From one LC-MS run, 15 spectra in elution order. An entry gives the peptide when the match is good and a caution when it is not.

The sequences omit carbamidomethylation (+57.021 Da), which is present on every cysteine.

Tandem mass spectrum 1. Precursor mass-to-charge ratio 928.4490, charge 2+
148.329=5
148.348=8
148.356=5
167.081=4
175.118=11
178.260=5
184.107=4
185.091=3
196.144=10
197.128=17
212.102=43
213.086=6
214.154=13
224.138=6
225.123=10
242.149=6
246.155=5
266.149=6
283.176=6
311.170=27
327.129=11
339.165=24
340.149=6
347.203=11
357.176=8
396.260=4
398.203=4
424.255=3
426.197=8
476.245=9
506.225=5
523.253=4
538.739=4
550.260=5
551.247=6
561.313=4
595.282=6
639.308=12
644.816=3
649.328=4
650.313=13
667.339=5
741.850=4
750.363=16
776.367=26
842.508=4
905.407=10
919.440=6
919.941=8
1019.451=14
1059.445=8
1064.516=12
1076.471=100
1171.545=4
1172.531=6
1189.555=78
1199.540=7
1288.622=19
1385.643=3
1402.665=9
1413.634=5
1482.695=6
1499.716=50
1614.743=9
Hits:
* QLDPNVIGNEHYETAR (prob. 99%)
Peaks accounted for:
| m/z | ion |
|---|---|
| 175.118 | y1 |
| 184.107 | internal PN-CO |
| 185.091 | internal DP-CO |
| 212.102 | internal PN |
| 213.086 | internal DP |
| 214.154 | a2 |
| 224.138 | b2-H2O |
| 225.123 | b2-NH3 |
| 242.149 | b2 |
| 246.155 | y2 |
| 311.170 | internal PNV |
| 327.129 | internal DPN |
| 339.165 | b3-H2O |
| 340.149 | b3-NH3 |
| 347.203 | y3 |
| 357.176 | b3 |
| 424.255 | internal PNVI |
| 426.197 | internal DPNV |
| 476.245 | y4 |
| 538.739 | y9++ |
| 550.260 | b5-H2O |
| 551.247 | b5-NH3 |
| 595.282 | y10++ |
| 639.308 | y5 |
| 644.816 | y11++ |
| 649.328 | b6-H2O |
| 650.313 | b6-NH3 |
| 667.339 | b6 |
| 741.850 | y13-NH3++ |
| 750.363 | y13++ |
| 776.367 | y6 |
| 905.407 | y7 |
| 919.440 | precursor-H2O++ |
| 919.941 | precursor-NH3++ |
| 1019.451 | y8 |
| 1059.445 | y9-NH3 |
| 1076.471 | y9 |
| 1171.545 | y10-H2O |
| 1172.531 | y10-NH3 |
| 1189.555 | y10 |
| 1288.622 | y11 |
| 1385.643 | y12-NH3 |
| 1402.665 | y12 |
| 1482.695 | y13-NH3 |
| 1499.716 | y13 |
| 1614.743 | y14 |

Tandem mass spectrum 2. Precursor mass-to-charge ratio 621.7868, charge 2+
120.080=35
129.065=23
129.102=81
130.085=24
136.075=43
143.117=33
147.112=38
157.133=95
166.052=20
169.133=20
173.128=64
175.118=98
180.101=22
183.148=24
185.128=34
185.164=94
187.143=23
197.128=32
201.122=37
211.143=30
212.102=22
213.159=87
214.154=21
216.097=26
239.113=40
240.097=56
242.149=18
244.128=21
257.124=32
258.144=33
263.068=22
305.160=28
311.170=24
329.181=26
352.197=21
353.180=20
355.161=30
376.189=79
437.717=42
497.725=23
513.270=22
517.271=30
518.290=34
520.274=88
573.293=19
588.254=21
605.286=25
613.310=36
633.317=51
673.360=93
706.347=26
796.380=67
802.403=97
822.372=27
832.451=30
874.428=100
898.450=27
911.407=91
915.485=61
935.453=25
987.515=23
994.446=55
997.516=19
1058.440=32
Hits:
* ALM(ox)DYDETLR (prob. 99%)
Peaks accounted for:
| m/z | ion |
|---|---|
| 136.075 | Y immonium |
| 157.133 | a2 |
| 175.118 | y1 |
| 185.128 | b2 |
| 518.290 | y4 |
| 633.317 | y5 |
| 796.380 | y6 |
| 911.407 | y7 |
| 994.446 | y8-CH4SO |
| 1058.440 | y8 |

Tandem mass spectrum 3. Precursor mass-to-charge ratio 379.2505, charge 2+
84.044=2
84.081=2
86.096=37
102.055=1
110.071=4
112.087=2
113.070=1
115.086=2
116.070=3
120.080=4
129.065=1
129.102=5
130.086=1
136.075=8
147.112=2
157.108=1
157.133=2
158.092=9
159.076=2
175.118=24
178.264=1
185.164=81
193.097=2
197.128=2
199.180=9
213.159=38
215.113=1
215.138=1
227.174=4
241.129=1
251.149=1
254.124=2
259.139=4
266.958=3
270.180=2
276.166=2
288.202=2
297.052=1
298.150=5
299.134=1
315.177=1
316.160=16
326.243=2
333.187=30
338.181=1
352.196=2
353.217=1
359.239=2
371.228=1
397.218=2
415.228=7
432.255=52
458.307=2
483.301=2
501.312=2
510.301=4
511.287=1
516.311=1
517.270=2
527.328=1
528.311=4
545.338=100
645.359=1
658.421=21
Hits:
* VLLVGTR (prob. 95%)
Peaks accounted for:
| m/z | ion |
|---|---|
| 86.096 | L/I immonium |
| 112.087 | R-NH3 immonium |
| 157.108 | y1-H2O |
| 158.092 | y1-NH3 |
| 159.076 | internal GT |
| 175.118 | y1 |
| 185.164 | a2 |
| 199.180 | internal LL-CO |
| 213.159 | b2 |
| 227.174 | internal LL |
| 259.139 | y2-NH3 |
| 270.180 | internal LVG |
| 276.166 | y2 |
| 315.177 | y3-H2O |
| 316.160 | y3-NH3 |
| 326.243 | b3 |
| 333.187 | y3 |
| 371.228 | internal LVGT |
| 415.228 | y4-NH3 |
| 432.255 | y4 |
| 527.328 | y5-H2O |
| 528.311 | y5-NH3 |
| 545.338 | y5 |
| 658.421 | y6 |

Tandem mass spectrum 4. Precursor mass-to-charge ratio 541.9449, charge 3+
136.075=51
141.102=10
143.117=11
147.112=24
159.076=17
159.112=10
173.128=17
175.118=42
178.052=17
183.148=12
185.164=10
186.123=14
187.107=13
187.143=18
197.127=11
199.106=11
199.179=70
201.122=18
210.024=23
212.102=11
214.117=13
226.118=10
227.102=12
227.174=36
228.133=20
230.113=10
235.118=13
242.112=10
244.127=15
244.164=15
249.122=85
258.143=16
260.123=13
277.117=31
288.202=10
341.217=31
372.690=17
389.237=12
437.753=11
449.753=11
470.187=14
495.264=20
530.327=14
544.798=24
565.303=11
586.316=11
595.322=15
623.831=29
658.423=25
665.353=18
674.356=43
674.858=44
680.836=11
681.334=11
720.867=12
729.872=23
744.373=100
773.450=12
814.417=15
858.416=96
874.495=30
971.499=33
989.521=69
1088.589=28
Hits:
* FETGTVDTDKELLR (prob. 99%)
Peaks accounted for:
| m/z | ion |
|---|---|
| 175.118 | y1 |
| 242.112 | internal TGT-H2O |
| 249.122 | a2 |
| 258.143 | internal GTV |
| 260.123 | internal TGT |
| 277.117 | b2 |
| 288.202 | y2 |
| 437.753 | y7++ |
| 495.264 | y8++ |
| 530.327 | y4 |
| 544.798 | y9++ |
| 586.316 | y10-H2O++ |
| 595.322 | y10++ |
| 623.831 | y11++ |
| 658.423 | y5 |
| 665.353 | y12-H2O++ |
| 674.356 | y12++ |
| 674.858 | y12++ isotope |
| 729.872 | y13-H2O++ |
| 773.450 | y6 |
| 874.495 | y7 |
| 989.521 | y8 |
| 1088.589 | y9 |

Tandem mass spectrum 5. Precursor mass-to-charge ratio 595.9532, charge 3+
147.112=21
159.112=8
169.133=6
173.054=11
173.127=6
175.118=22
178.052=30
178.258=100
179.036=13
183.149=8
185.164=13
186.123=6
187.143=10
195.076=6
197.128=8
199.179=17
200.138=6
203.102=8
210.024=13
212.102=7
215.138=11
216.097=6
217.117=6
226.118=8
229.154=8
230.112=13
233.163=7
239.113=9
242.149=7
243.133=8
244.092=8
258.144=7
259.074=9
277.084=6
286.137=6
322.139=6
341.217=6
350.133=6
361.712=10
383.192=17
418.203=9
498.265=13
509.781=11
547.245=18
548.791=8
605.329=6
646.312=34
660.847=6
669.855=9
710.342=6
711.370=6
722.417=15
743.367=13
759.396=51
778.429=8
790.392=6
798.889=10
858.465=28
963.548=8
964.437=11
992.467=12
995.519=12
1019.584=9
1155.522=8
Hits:
* GDQM(ox)ELTHVLVENER (prob. 99%)
Peaks accounted for:
| m/z | ion |
|---|---|
| 173.054 | b2 |
| 175.118 | y1 |
| 418.203 | y3 |
| 498.265 | y8++ |
| 547.245 | y4 |
| 548.791 | y9++ |
| 605.329 | y10++ |
| 646.312 | y5 |
| 660.847 | y11-H2O++ |
| 669.855 | y11++ |
| 711.370 | y12-CH4SO++ |
| 743.367 | y12++ |
| 759.396 | y6 |
| 798.889 | y13-NH3++ |
| 858.465 | y7 |
| 995.519 | y8 |

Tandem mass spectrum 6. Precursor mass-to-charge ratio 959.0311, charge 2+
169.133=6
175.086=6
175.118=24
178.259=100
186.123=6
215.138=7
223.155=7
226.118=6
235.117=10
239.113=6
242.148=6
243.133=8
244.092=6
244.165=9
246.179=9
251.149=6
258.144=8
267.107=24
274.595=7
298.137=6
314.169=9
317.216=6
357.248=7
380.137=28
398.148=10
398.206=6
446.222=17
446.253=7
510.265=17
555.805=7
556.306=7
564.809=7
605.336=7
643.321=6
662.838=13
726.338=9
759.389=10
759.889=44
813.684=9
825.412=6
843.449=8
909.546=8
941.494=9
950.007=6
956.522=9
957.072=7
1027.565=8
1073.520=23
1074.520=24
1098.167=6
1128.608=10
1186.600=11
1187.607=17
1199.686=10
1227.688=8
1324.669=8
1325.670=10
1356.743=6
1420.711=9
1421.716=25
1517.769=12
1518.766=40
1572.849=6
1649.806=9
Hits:
* RPIYAGNAIATVQSSAAVK (prob. 90%)
Peaks accounted for:
| m/z | ion |
|---|---|
| 246.179 | y2 |
| 317.216 | y3 |
| 555.805 | b11-H2O++ |
| 556.306 | b11-H2O++ isotope |
| 564.809 | b11++ |
| 605.336 | b12-H2O++ |
| 843.449 | b8 |
| 950.007 | precursor-H2O++ |
| 956.522 | b9 |
| 1027.565 | b10 |
| 1128.608 | b11 |
| 1199.686 | a12 |
| 1227.688 | b12 |
Probable second peptide in the scan: HEMPPHIYAITDTAYR [z=2] - y1 175.118, b2 267.107, b3 398.148, y4 510.265, y6 726.338, y9 1073.520, y10 1186.600, y12 1420.711, y13 1517.769

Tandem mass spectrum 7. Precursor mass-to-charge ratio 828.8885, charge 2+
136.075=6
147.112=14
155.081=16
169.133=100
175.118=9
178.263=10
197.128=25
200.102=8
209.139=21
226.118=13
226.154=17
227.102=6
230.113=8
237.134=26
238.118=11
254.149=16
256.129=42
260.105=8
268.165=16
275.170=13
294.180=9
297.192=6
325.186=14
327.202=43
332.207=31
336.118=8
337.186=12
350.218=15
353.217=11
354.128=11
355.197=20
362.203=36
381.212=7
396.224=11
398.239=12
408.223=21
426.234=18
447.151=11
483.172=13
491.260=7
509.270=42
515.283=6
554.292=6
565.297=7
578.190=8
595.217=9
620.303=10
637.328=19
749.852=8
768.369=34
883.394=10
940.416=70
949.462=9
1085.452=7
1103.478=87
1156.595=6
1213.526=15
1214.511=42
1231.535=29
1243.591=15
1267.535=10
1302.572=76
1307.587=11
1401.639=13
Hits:
* TGPVAQYGDMQFSGAK (prob. 99%)
Peaks accounted for:
| m/z | ion |
|---|---|
| 136.075 | Y immonium |
| 147.112 | y1 |
| 155.081 | internal GP |
| 169.133 | internal PV-CO |
| 197.128 | internal PV |
| 200.102 | internal AQ |
| 238.118 | b3-H2O |
| 254.149 | internal GPV |
| 256.129 | b3 |
| 260.105 | internal MQ |
| 268.165 | internal PVA |
| 275.170 | y3 |
| 325.186 | internal GPVA |
| 327.202 | a4 |
| 336.118 | internal YGD |
| 337.186 | b4-H2O |
| 355.197 | b4 |
| 362.203 | y4 |
| 396.224 | internal PVAQ |
| 398.239 | a5 |
| 408.223 | b5-H2O |
| 426.234 | b5 |
| 491.260 | y5-H2O |
| 509.270 | y5 |
| 554.292 | b6 |
| 620.303 | y6-NH3 |
| 637.328 | y6 |
| 749.852 | y14++ |
| 768.369 | y7 |
| 883.394 | y8 |
| 940.416 | y9 |
| 1103.478 | y10 |
| 1213.526 | y11-H2O |
| 1214.511 | y11-NH3 |
| 1231.535 | y11 |
| 1302.572 | y12 |
| 1401.639 | y13 |

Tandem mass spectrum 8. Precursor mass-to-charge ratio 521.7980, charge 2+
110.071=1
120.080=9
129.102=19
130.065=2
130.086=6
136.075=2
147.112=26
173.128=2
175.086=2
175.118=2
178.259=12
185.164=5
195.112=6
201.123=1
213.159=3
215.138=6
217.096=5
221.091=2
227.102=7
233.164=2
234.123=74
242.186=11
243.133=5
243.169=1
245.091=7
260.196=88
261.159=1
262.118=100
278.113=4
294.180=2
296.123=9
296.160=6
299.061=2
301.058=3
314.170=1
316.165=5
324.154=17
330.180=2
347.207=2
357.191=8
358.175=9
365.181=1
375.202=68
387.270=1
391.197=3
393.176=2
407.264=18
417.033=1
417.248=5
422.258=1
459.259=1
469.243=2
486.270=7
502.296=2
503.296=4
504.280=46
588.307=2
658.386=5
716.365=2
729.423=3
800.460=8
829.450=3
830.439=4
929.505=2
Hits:
* LEAAGVDIVR (prob. 90%)
Peaks accounted for:
| m/z | ion |
|---|---|
| 175.118 | y1 |
| 215.138 | a2 |
| 243.133 | b2 |
| 296.160 | b3-H2O |
| 314.170 | b3 |
| 387.270 | y3 |
| 502.296 | y4 |
| 658.386 | y6 |
| 729.423 | y7 |
| 800.460 | y8 |
| 929.505 | y9 |

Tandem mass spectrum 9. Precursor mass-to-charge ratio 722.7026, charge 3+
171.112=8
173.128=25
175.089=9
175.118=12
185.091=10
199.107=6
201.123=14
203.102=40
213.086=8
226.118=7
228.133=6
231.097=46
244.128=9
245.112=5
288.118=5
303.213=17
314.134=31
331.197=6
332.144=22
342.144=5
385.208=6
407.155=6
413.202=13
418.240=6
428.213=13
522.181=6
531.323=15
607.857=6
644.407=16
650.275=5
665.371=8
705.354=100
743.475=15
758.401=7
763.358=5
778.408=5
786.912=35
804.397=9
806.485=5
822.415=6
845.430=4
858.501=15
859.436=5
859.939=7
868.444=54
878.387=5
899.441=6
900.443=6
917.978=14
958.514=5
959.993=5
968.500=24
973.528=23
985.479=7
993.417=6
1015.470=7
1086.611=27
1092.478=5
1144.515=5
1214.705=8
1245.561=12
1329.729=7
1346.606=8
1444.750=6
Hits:
* TETVYGADDKLDDVILDRK (prob. 99%)
Peaks accounted for:
| m/z | ion |
|---|---|
| 173.128 | internal TV-CO |
| 201.123 | internal TV |
| 203.102 | a2 |
| 213.086 | b2-H2O |
| 231.097 | b2 |
| 244.128 | internal DK |
| 303.213 | y2 |
| 314.134 | b3-H2O |
| 332.144 | b3 |
| 407.155 | internal YGAD |
| 413.202 | b4-H2O |
| 418.240 | y3 |
| 531.323 | y4 |
| 607.857 | y10++ |
| 644.407 | y5 |
| 665.371 | y11++ |
| 743.475 | y6 |
| 758.401 | y13++ |
| 786.912 | y14++ |
| 858.501 | y7 |
| 859.436 | y15-H2O++ |
| 859.939 | y15-NH3++ |
| 868.444 | y15++ |
| 917.978 | y16++ |
| 959.993 | y17-NH3++ |
| 968.500 | y17++ |
| 973.528 | y8 |
| 1086.611 | y9 |
| 1214.705 | y10 |
| 1329.729 | y11 |
| 1444.750 | y12 |

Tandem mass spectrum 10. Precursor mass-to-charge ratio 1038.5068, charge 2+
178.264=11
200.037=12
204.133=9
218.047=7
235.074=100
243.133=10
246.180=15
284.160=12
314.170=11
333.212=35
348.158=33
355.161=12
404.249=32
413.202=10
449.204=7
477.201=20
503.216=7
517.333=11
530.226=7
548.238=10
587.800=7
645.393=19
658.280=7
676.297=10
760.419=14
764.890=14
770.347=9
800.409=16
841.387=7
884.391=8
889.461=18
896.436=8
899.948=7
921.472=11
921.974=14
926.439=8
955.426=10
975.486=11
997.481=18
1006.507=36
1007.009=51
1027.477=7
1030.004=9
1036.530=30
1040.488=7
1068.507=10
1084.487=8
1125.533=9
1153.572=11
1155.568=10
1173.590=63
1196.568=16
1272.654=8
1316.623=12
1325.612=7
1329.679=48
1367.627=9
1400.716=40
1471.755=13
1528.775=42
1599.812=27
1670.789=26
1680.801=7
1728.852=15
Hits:
* SM(ox)IEAGAAGVHFEDQLASVK (prob. 99%)
Peaks accounted for:
| m/z | ion |
|---|---|
| 235.074 | b2 |
| 243.133 | internal IE |
| 246.180 | y2 |
| 284.160 | b3-CH4SO |
| 314.170 | internal IEA |
| 333.212 | y3 |
| 348.158 | b3 |
| 404.249 | y4 |
| 413.202 | b4-CH4SO |
| 449.204 | a4 |
| 477.201 | b4 |
| 517.333 | y5 |
| 530.226 | b5-H2O |
| 548.238 | b5 |
| 645.393 | y6 |
| 658.280 | b7-H2O |
| 676.297 | b7 |
| 760.419 | y7 |
| 764.890 | y15++ |
| 800.409 | y16++ |
| 889.461 | y8 |
| 921.472 | y18++ |
| 921.974 | y18++ isotope |
| 1006.507 | precursor-CH4SO++ |
| 1007.009 | precursor-CH4SO++ isotope |
| 1036.530 | y9 |
| 1040.488 | b11 |
| 1155.568 | y10-H2O |
| 1173.590 | y10 |
| 1272.654 | y11 |
| 1329.679 | y12 |
| 1367.627 | b14-CH4SO |
| 1400.716 | y13 |
| 1471.755 | y14 |
| 1528.775 | y15 |
| 1599.812 | y16 |
| 1728.852 | y17 |

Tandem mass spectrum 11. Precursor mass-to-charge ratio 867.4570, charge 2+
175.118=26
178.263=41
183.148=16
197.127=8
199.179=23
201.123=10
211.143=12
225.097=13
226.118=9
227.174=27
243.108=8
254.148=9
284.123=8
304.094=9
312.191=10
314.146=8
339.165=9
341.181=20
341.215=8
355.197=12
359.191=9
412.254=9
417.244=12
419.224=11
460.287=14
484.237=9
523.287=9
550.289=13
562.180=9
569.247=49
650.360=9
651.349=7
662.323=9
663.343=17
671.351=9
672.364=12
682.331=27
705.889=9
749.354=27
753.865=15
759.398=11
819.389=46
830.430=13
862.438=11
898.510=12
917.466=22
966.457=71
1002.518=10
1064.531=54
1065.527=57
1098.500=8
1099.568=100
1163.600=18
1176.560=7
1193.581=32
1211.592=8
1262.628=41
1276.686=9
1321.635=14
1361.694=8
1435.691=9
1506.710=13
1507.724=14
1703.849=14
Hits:
* ISATVYPGGSGIVDIER (prob. 90%)
Peaks accounted for:
| m/z | ion |
|---|---|
| 175.118 | y1 |
| 201.123 | b2 |
| 254.148 | b3-H2O |
| 355.197 | b4-H2O |
| 359.191 | internal SATV |
| 417.244 | y3 |
| 550.289 | y11++ |
| 1002.518 | y10 |
| 1099.568 | y11 |
| 1262.628 | y12 |
| 1361.694 | y13 |
Probable second peptide in the scan: LLANQQVFHISCFR [z=2] - b2 227.174, b4 412.254, y4 569.247, y5 682.331, y6 819.389, y7 966.457, y8 1065.527, y9 1193.581, y10 1321.635, y11 1435.691, y12 1506.710

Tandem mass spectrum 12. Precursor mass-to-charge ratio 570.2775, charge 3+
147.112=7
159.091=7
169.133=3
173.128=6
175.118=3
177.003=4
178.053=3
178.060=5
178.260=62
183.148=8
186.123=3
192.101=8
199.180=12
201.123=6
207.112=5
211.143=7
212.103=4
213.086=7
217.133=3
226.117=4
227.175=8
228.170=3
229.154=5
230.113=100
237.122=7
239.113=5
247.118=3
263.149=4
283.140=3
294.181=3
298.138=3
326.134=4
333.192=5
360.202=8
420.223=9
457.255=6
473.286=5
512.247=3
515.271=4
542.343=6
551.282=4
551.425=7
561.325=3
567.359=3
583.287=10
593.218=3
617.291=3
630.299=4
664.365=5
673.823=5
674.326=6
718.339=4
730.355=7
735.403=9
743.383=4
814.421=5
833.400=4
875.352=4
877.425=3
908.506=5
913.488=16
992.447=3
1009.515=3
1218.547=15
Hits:
* SFDQDPANVALADAFK (prob. 90%)
Peaks accounted for:
| m/z | ion |
|---|---|
| 147.112 | y1 |
| 207.112 | a2 |
| 294.181 | y2 |
| 551.282 | y5 |
| 593.218 | b5 |
| 664.365 | y6 |
| 735.403 | y7 |
| 875.352 | b8 |

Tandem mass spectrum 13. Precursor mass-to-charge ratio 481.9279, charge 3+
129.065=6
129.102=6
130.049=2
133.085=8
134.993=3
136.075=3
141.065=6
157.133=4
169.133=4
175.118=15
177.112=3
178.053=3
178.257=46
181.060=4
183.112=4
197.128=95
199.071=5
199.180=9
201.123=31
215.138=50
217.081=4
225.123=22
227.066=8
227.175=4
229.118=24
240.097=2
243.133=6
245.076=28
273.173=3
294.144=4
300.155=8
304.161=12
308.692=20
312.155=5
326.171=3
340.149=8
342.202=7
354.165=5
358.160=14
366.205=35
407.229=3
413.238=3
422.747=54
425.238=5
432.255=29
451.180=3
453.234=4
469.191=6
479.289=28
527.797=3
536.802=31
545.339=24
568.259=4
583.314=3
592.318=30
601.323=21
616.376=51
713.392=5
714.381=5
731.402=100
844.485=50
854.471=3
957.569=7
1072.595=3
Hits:
* ELEDLLDALKER (prob. 99%)
Peaks accounted for:
| m/z | ion |
|---|---|
| 175.118 | y1 |
| 199.180 | internal LL-CO |
| 201.123 | internal DL-CO |
| 215.138 | a2 |
| 217.081 | internal ED-CO |
| 225.123 | b2-H2O |
| 227.066 | internal ED-H2O |
| 227.175 | internal LL |
| 229.118 | internal DL |
| 243.133 | b2 |
| 245.076 | internal ED |
| 273.173 | y4++ |
| 300.155 | internal LDA |
| 304.161 | y2 |
| 308.692 | y5++ |
| 340.149 | internal LED-H2O |
| 342.202 | internal DLL |
| 354.165 | b3-H2O |
| 358.160 | internal LED |
| 366.205 | y6++ |
| 413.238 | internal LLDA |
| 422.747 | y7++ |
| 432.255 | y3 |
| 469.191 | b4-H2O |
| 479.289 | y8++ |
| 527.797 | y9-H2O++ |
| 536.802 | y9++ |
| 545.339 | y4 |
| 592.318 | y10-H2O++ |
| 601.323 | y10++ |
| 616.376 | y5 |
| 713.392 | y6-H2O |
| 714.381 | y6-NH3 |
| 731.402 | y6 |
| 844.485 | y7 |
| 957.569 | y8 |
| 1072.595 | y9 |

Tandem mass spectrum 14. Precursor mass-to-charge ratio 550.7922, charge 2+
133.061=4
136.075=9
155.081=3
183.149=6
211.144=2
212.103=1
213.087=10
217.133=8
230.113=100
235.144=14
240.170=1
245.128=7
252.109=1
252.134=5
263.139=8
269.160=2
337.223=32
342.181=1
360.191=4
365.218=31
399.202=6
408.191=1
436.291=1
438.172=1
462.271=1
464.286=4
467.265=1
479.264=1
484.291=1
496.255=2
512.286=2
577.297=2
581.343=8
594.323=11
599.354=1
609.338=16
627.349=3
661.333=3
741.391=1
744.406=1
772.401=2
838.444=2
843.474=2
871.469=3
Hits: no reliable match

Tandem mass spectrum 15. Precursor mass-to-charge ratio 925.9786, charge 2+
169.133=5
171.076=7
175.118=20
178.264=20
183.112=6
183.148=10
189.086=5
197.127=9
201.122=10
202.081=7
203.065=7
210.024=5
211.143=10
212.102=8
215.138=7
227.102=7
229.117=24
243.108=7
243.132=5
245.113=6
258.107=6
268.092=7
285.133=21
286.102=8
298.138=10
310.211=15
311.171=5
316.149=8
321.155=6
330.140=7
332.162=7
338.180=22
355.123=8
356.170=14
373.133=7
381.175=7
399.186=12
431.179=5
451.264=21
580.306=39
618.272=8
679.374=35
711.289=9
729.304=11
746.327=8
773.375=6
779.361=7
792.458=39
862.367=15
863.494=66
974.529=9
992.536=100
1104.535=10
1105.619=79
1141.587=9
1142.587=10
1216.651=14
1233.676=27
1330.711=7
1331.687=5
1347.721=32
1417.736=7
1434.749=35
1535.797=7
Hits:
* IDSTSNQLEALVEIYR (prob. 99%)
Peaks accounted for:
| m/z | ion |
|---|---|
| 171.076 | internal ST-H2O |
| 175.118 | y1 |
| 189.086 | internal ST |
| 201.122 | a2 |
| 202.081 | internal SN |
| 203.065 | internal DS |
| 215.138 | internal LE-CO |
| 229.117 | b2 |
| 243.108 | internal NQ |
| 243.132 | internal LE |
| 298.138 | b3-H2O |
| 316.149 | b3 |
| 321.155 | y2-NH3 |
| 330.140 | internal SNQ |
| 338.180 | y2 |
| 399.186 | b4-H2O |
| 451.264 | y3 |
| 580.306 | y4 |
| 618.272 | b6 |
| 679.374 | y5 |
| 729.304 | b7-NH3 |
| 746.327 | b7 |
| 792.458 | y6 |
| 863.494 | y7 |
| 974.529 | y8-H2O |
| 992.536 | y8 |
| 1105.619 | y9 |
| 1216.651 | y10-NH3 |
| 1233.676 | y10 |
| 1347.721 | y11 |
| 1417.736 | y12-NH3 |
| 1434.749 | y12 |
| 1535.797 | y13 |

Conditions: For digestion, trypsin was used. Acquired on Orbitrap Fusion Lumos with HCD.